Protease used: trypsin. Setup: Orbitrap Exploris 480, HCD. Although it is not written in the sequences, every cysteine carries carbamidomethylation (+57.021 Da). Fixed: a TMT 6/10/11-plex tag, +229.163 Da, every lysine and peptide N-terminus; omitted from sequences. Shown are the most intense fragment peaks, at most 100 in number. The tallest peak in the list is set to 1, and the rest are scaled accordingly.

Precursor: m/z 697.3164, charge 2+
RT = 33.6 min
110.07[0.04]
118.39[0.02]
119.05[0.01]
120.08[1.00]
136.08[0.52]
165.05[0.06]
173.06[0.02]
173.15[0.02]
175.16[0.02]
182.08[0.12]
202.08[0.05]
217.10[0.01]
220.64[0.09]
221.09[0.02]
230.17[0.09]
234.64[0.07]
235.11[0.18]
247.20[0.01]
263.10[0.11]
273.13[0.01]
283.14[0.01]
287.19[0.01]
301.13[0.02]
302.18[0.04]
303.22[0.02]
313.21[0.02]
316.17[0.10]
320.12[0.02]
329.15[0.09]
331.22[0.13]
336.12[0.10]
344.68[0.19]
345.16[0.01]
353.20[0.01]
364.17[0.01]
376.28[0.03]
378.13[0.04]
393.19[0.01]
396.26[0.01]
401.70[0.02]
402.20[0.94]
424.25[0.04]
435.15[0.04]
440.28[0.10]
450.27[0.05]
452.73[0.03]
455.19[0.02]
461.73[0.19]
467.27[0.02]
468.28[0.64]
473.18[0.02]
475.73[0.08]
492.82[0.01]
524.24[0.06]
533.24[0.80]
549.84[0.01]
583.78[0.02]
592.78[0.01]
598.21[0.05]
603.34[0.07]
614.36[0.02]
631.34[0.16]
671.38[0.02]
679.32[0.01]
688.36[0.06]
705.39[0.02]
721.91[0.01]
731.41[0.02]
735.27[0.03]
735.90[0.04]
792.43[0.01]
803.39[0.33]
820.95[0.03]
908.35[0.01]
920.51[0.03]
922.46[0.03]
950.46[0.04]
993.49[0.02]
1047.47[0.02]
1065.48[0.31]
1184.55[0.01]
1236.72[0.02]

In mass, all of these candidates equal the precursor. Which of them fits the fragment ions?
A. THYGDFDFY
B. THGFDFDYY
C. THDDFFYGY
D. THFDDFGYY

Candidate A: THYGDFDFY.

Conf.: secure, 99%
Fragment matches: 110.07: imm. H, 120.08: imm. F, 136.08: imm. Y, 173.06: int. GD, 182.08: y1, 221.09: int. YG, 230.17: tag ion, 235.11: int. DF-CO, 263.10: int. DF, 273.13: int. HY-CO, 301.13: int. HY, 303.22: a1, 320.12: int. GDF, 329.15: y2, 331.22: b1, 336.12: int. YGD, 344.68: b4++, 378.13: int. DFD, 393.19: b5-H2O++, 402.20: b5++, 435.15: int. GDFD, 440.28: a2, 450.27: b2-H2O, 468.28: b2, 473.18: int. HYGD, 475.73: b6++, 524.24: b7-H2O++, 533.24: b7++, 603.34: a3, 631.34: b3, 688.36: b4, 803.39: b5, 908.35: y7-H2O, 922.46: a6, 950.46: b6, 1047.47: b7-H2O, 1065.48: b7